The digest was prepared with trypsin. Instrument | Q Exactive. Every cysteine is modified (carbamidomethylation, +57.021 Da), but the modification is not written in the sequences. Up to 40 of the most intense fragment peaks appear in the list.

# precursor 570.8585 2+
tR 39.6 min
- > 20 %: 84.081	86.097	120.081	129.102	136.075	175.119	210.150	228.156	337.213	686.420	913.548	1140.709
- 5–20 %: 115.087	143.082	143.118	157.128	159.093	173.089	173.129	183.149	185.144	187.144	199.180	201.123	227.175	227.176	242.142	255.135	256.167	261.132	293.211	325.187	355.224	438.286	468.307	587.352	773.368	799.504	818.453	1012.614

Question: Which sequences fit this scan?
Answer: KVNLVAELVR
How sure: 99%
Runners-up: none found

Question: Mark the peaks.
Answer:
| m/z | ion |
|---|---|
| 84.081 | immonium K-17 |
| 86.097 | immonium L/I |
| 175.119 | y1 |
| 325.187 | b3-17 |
| 587.352 | y5 |
| 686.420 | y6 |
| 799.504 | y7 |
| 913.548 | y8 |
| 1012.614 | y9 |
| 1140.709 | parent |